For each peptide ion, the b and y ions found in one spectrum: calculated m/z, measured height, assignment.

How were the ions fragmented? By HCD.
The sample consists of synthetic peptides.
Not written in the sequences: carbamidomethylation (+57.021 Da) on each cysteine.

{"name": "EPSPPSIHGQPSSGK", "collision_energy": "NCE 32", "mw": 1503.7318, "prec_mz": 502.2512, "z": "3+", "mass_to_charge": [147.11, 204.13, 227.10, 238.13, 291.17, 314.13, 378.20, 399.20, 455.74, 475.25, 499.26, 547.78, 596.31, 603.31, 639.83, 660.33, 797.39, 910.47, 997.51, 1094.56], "I": [10, 6, 5, 3, 6, 4, 2, 15, 5, 31, 13, 100, 71, 2, 27, 19, 16, 3, 5, 13], "assignment": ["y1", "y2", "b2", "y5++", "y3", "b3", "y4", "y8++", "y9++", "y5", "y10++", "y11++", "y12++", "y6", "y13++", "y7", "y8", "y9", "y10", "y11"]}

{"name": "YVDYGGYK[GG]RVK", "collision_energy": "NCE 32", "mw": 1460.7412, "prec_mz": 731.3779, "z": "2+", "mass_to_charge": [147.11, 246.18, 263.14, 378.17, 402.28, 432.76, 461.27, 542.80, 600.31, 644.42, 649.85, 807.48, 864.51, 921.53, 1084.59, 1199.62, 1298.69], "I": [7, 3, 28, 45, 8, 4, 15, 50, 50, 11, 23, 10, 26, 81, 47, 100, 7], "assignment": ["y1", "y2", "b2", "b3", "y3", "y6++", "y7++", "y8++", "y9++", "y4", "y10++", "y5", "y6", "y7", "y8", "y9", "y10"]}

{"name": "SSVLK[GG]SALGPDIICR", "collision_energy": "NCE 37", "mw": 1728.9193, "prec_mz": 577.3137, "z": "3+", "mass_to_charge": [175.07, 175.12, 274.14, 335.15, 387.20, 415.71, 448.23, 561.32, 585.31, 629.36, 672.36, 676.34, 773.40, 787.43, 830.42, 943.50, 1014.54, 1101.57, 1343.71], "I": [19, 31, 11, 26, 30, 5, 63, 79, 3, 3, 3, 77, 55, 4, 100, 31, 21, 47, 3], "assignment": ["b2", "y1", "b3", "y2", "y6++", "y7++", "y3", "y4", "b11++", "b5", "y11++", "y5", "y6", "b7", "y7", "y8", "y9", "y10", "y11"]}

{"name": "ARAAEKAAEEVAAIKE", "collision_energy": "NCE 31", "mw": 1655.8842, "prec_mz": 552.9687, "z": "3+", "mass_to_charge": [148.06, 276.16, 349.70, 370.22, 385.22, 389.24, 449.74, 460.28, 499.26, 514.26, 531.31, 563.80, 599.31, 627.36, 630.38, 634.83, 691.38, 698.39, 755.42, 759.42, 769.43, 888.47, 959.50], "I": [18, 73, 27, 9, 23, 9, 14, 9, 27, 23, 23, 27, 45, 18, 14, 100, 32, 9, 5, 14, 9, 9, 9], "assignment": ["y1", "y2", "b7++", "b4", "b8++", "y3", "b9++", "y4", "b5", "b10++", "y5", "b11++", "b12++", "b6", "y6", "b13++", "b14++", "b7", "b15++", "y7", "b8", "y8", "y9"]}

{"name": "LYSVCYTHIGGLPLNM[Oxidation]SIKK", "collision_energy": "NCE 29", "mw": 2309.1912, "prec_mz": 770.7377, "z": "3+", "mass_to_charge": [147.11, 275.21, 277.15, 364.19, 473.77, 475.32, 587.34, 622.36, 626.29, 643.88, 712.41, 736.40, 762.93, 844.46, 849.49, 924.48, 946.54, 974.01, 1017.53, 1024.46, 1099.06, 1116.64, 1137.54, 1173.67, 1251.58, 1286.75, 1364.67, 1423.81, 1524.86], "I": [5, 8, 36, 14, 28, 3, 1, 1, 2, 1, 9, 8, 9, 12, 3, 36, 36, 18, 100, 5, 18, 4, 2, 23, 6, 7, 4, 3, 1], "assignment": ["y1", "y2", "b2", "b3", "y8++", "y4", "y11++", "y5", "b11++", "y12++", "y13++", "y6", "y14++", "y15++", "y7", "y16++", "y8", "y17++", "y18++", "b8", "y19++", "y10", "b9", "y11", "b11", "y12", "b12", "y13", "y14"]}

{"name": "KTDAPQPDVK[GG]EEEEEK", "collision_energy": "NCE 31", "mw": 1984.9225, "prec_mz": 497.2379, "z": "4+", "mass_to_charge": [147.11, 257.14, 276.16, 321.17, 345.18, 405.20, 416.21, 449.21, 513.27, 517.74, 534.24, 567.27, 624.78, 641.33, 663.28, 673.31, 792.33, 1034.46, 1133.53, 1248.56], "I": [7, 3, 7, 3, 4, 3, 49, 3, 17, 5, 5, 6, 3, 6, 7, 100, 11, 7, 3, 3], "assignment": ["y1", "b5++", "y2", "b6++", "b3", "y3", "b4", "y10+++", "b5", "y7++", "y4", "y8++", "y9++", "b6", "y5", "y10++", "y6", "y7", "y8", "y9"]}